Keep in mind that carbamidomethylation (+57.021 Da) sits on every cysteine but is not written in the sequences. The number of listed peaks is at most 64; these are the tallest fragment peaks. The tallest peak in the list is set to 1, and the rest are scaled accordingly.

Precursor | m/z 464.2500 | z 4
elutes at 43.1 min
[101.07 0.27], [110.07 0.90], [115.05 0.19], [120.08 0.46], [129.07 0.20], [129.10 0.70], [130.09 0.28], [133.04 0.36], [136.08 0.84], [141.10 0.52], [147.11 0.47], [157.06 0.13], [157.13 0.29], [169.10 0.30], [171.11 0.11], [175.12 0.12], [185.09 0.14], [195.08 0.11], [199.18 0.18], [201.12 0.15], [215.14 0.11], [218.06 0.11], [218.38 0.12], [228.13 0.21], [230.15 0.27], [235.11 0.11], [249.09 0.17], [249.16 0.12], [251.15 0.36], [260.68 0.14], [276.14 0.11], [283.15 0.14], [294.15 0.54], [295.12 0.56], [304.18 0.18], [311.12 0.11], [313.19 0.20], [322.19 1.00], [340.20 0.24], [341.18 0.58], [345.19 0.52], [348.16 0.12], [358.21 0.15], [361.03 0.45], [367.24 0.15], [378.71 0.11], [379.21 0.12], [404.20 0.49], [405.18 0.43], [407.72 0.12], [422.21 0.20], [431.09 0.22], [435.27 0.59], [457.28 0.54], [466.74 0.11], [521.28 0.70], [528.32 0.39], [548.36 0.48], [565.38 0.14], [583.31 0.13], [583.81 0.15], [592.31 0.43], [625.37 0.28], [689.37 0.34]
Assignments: 322.19 b3, 110.07 imm H, 521.28 y4, 129.10 y1-H2O, 435.27 b4, 457.28 y4-CH4SO, 294.15 y2, 345.19 y6^2+, 404.20 y3-H2O, 548.36 b5, 147.11 y1, 405.18 y3-NH3, 592.31 y5, 528.32 y5-CH4SO, 133.04 imm C(cam), 689.37 y6, 157.13 a2, 130.09 y1-NH3, 625.37 y6-CH4SO, 101.07 imm Q, 230.15 y2-CH4SO, 422.21 y3, 313.19 y6-CH4SO^2+, 304.18 b3-H2O, 358.21 y3-CH4SO, 583.81 b10^2+ iso1, 583.31 b10^2+, 276.14 y2-H2O
Assignment: ALHLLK[GG]AGCSPAVQM[Oxidation]K
Est. probability: 99%
Formula: C79H136N24O23S2
Precursor mass error: +3.1 ppm
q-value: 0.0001
From protein: E3 SUMO-protein ligase PIAS1 (PIAS1, O75925)
Position in protein: 41-56
Neutral mass: 1852.971 Da
Residues the ladder does not order: A1-H3, K6-S10

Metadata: The sample analysed here came from Homo sapiens. Experimental condition: strain: U2OS; material: cells; treatment: MG132 (proteasome inhibitor); dose: 10 µM; time: 4 h; medium: DMEM with 10% fetal bovine serum; extract: diGly (K-ε-GG) antibody enrichment; fraction: pool P2. Proteins were subjected to digestion with trypsin. Fragmentation: HCD; instrument: Q Exactive.